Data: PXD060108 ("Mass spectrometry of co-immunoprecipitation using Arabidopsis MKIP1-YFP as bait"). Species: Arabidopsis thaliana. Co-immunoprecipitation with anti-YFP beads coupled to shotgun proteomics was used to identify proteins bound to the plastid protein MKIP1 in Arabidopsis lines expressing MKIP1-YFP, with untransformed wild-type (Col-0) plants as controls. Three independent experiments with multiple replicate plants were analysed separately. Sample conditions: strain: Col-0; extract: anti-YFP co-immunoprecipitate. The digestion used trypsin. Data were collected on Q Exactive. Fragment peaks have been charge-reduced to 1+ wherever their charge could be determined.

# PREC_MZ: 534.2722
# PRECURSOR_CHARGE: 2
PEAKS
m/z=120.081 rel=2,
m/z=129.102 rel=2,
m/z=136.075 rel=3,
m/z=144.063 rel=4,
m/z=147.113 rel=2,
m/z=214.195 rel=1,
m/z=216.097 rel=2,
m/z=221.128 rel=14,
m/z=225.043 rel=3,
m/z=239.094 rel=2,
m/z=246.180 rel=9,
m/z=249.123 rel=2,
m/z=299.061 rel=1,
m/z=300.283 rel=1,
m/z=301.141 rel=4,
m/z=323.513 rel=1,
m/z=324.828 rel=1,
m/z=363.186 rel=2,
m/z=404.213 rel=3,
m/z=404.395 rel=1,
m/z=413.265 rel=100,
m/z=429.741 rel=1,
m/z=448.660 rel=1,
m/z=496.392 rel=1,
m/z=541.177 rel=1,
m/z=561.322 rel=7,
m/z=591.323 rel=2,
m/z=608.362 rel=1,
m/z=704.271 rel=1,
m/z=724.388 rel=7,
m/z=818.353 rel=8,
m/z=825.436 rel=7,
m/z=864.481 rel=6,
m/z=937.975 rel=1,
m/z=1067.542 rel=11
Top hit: AGNTYSIDVK
Probability: 99%
Elemental formula: C46H74N12O17; Monoisotopic mass: 1066.5295 Da; Precursor mass error: +0.3 ppm; Cleavages seen: 5 of 9; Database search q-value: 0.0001
Peak assignments: 147.113 (y1) | 246.180 (y2) | 561.322 (y5) | 724.388 (y6) | 825.436 (y7) | 129.102 (y1-H2O) | 404.213 (y7-H2O^2+) | 1067.542 (precursor) | 136.075 (imm Y)